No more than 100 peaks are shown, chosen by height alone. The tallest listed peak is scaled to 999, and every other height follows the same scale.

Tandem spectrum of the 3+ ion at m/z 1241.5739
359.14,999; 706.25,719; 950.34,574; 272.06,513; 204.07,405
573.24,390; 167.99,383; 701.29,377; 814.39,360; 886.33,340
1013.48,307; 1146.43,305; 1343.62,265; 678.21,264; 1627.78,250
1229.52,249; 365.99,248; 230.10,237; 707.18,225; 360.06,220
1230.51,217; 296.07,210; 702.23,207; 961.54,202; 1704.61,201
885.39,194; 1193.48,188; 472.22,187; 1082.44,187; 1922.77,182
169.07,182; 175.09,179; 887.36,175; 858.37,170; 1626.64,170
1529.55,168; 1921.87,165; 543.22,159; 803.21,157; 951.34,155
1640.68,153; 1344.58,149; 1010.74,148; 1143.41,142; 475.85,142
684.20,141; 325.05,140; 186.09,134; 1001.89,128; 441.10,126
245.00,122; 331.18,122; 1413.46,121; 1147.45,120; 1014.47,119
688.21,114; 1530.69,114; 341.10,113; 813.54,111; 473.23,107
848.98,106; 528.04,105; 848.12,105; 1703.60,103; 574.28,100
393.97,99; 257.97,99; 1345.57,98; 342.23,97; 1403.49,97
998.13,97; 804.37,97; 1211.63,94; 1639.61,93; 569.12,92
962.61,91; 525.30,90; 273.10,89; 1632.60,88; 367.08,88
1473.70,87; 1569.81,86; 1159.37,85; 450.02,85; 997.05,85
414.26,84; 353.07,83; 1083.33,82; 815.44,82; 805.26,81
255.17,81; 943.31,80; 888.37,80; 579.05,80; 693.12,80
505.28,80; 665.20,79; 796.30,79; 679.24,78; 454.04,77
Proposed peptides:
1) (tmt)-EPSYPM(ox)PVQETQAPES(ph)PGENSEQALQTLSPR (confident, 99%)
Calculated mass: 3721.7022 Da; Matched intensity: 51%; Bonds covered: 19 of 30; Protein: Mitochondrial antiviral-signaling protein (MAVS, Q7Z434); Residues: 137-167
Fragment annotation: 359.14: y3 or b1, 706.25: b4, 950.34: b6, 272.06: y2, 573.24: y5, 701.29: y6, 814.39: y7, 1013.48: y9, 1146.43: b8, 1343.62: y12, 1229.52: y11, 707.18: b4 M+1, 1230.51: y11 M+1, 702.23: y6 M+1, 885.39: y8, 472.22: y4, 175.09: y1, 1626.64: y15 or b27^2, 1529.55: y14, 1921.87: y18-98, 543.22: b3, 803.21: b5, 951.34: b6 M+1, 1344.58: y12 M+1, 331.18: a1, 1147.45: b8 M+1, 1014.47: y9 M+1, 688.21: b4-18, 1530.69: y14 M+1, 341.10: y3-18, 1703.60: b13, 574.28: y5 M+1, 1403.49: b10, 804.37: b5 M+1, 1632.60: b12, 997.05: y19-98^2, 815.44: y7 M+1, 796.30: y7-18, 454.04: y4-18

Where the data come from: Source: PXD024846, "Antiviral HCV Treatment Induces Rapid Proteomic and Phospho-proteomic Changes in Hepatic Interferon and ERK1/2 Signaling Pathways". The sample analysed here came from Homo sapiens. Sample conditions: material: liver biopsy; clinical group: chronic hepatitis C virus infection; treatment: before and after direct-acting antiviral therapy mixed in TMT plex. Instrument = Orbitrap Fusion. Fragment m/z values are accurate only to about 0.5.